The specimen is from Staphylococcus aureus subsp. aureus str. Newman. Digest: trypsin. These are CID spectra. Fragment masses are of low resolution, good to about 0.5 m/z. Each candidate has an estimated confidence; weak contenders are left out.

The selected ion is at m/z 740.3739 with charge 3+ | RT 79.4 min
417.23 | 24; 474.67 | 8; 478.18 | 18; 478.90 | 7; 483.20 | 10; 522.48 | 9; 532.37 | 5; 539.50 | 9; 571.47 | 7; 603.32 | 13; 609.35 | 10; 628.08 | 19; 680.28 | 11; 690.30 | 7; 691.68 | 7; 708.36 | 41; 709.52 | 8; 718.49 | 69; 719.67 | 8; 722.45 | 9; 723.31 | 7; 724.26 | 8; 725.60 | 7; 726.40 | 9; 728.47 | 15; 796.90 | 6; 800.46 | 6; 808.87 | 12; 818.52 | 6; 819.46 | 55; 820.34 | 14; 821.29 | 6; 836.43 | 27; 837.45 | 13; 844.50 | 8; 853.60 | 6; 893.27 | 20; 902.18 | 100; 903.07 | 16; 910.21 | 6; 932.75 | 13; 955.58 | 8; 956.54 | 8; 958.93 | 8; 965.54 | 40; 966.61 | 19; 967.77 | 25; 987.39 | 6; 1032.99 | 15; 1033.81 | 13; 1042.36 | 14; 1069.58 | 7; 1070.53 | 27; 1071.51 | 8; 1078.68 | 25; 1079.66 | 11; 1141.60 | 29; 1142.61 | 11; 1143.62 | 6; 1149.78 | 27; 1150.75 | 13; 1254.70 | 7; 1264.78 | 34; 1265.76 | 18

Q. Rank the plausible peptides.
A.
  R[Label:13C(6)15N(4)]AGINSVQELADK[Label:13C(6)15N(2)]SEADMMK[Label:13C(6)15N(2)] (secure, 99%)

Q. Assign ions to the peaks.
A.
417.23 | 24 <y3>; 474.67 | 8 <?>; 478.18 | 18 <?>; 478.90 | 7 <?>; 483.20 | 10 <b9^2>; 522.48 | 9 <b5>; 532.37 | 5 <y4>; 539.50 | 9 <?>; 571.47 | 7 <y10^2>; 603.32 | 13 <y5>; 609.35 | 10 <b6>; 628.08 | 19 <y11^2>; 680.28 | 11 <?>; 690.30 | 7 <b7-H2O>; 691.68 | 7 <?>; 708.36 | 41 <b7>; 709.52 | 8 <b7 isotope>; 718.49 | 69 <?>; 719.67 | 8 <?>; 722.45 | 9 <?>; 723.31 | 7 <?>; 724.26 | 8 <?>; 725.60 | 7 <?>; 726.40 | 9 <?>; 728.47 | 15 <?>; 796.90 | 6 <y14-H2O^2>; 800.46 | 6 <?>; 808.87 | 12 <b15^2>; 818.52 | 6 <b8-H2O>; 819.46 | 55 <y7>; 820.34 | 14 <y7 isotope>; 821.29 | 6 <?>; 836.43 | 27 <b8>; 837.45 | 13 <b8 isotope>; 844.50 | 8 <b16^2>; 853.60 | 6 <?>; 893.27 | 20 <?>; 902.18 | 100 <b17^2>; 903.07 | 16 <?>; 910.21 | 6 <?>; 932.75 | 13 <?>; 955.58 | 8 <y8>; 956.54 | 8 <?>; 958.93 | 8 <?>; 965.54 | 40 <b9>; 966.61 | 19 <b9 isotope>; 967.77 | 25 <b18^2>; 987.39 | 6 <?>; 1032.99 | 15 <b19^2>; 1033.81 | 13 <?>; 1042.36 | 14 <?>; 1069.58 | 7 <?>; 1070.53 | 27 <y9>; 1071.51 | 8 <y9 isotope>; 1078.68 | 25 <b10>; 1079.66 | 11 <b10 isotope>; 1141.60 | 29 <y10>; 1142.61 | 11 <y10 isotope>; 1143.62 | 6 <?>; 1149.78 | 27 <b11>; 1150.75 | 13 <b11 isotope>; 1254.70 | 7 <y11>; 1264.78 | 34 <b12>; 1265.76 | 18 <b12 isotope>

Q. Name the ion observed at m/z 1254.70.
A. That peak, m/z 1254.70, is y11: the last 11 residues (LADKSEADMMK), charge 1+.

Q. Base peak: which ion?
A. At m/z 902.18 the ion is b17^2, which denotes the first 17 residues (RAGINSVQELADKSEAD), charge 2+.

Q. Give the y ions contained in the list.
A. y3, y4, y5, y7, y8, y9, y10 and y11.